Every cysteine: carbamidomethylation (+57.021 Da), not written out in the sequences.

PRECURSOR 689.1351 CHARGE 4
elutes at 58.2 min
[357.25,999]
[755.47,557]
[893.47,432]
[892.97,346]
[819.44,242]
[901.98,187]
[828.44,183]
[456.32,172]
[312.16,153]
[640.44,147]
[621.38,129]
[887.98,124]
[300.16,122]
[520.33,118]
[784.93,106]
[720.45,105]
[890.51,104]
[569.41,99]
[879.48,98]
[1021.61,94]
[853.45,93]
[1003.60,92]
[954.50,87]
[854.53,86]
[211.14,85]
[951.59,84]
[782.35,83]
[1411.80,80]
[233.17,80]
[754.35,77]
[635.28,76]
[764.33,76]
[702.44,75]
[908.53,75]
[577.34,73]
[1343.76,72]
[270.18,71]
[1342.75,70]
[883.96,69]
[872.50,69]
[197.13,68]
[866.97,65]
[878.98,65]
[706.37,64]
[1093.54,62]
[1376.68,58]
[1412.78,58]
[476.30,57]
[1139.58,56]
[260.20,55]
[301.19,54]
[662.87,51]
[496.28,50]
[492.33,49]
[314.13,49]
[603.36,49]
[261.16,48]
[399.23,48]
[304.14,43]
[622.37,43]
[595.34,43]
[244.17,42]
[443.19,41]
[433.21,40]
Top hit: VGLLHTVSTLPSHPESFPVN[Deamidated]ALVPIK - 0.99
PTMs: deamidation on N20 | Explained intensity: 78% | Backbone bonds with an ion: 17 of 25 | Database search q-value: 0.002 | Source protein: biotin synthase (FUG_LOCUS431632, A0A4E9EF55) | Species: Gibberella zeae | Order not shown by the fragments: V1-L3, L4-H5, S8-T9, P11-H13, P14-E15, I25-K26
Peak annotations: 260.20 y2, 357.25 y3, 456.32 y4, 569.41 y5, 640.44 y6, 755.47 y7, 854.53 y8, 951.59 y9, 476.30 y9++, 1411.80 y13, 866.97 y16++, 270.18 b3, 520.33 b5, 621.38 b6, 720.45 b7, 908.53 b9, 1021.61 b10, 1342.75 b13, 784.93 b15++, 828.44 b16++, 901.98 b17++, 603.36 b6-H2O, 702.44 b7-H2O, 890.51 b9-H2O, 1003.60 b10-H2O, 662.87 b13-H2O++, 819.44 b16-H2O++, 892.97 b17-H2O++, 492.33 a5, 197.13 internal-PV, 211.14 internal-LP, 300.16 internal-N[Deamidated]AL, 312.16 internal-PVN[Deamidated], 314.13 internal-PES, 399.23 internal-STLP, 496.28 internal-PVN[Deamidated]AL, 595.34 internal-PVN[Deamidated]ALV, 635.28 internal-PSHPES, 893.47 b17-H2O++ isotope, 1343.76 b13 isotope

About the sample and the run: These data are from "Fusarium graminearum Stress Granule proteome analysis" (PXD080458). Sample from Fusarium graminearum. The sample was digested using trypsin. Measured on Q Exactive.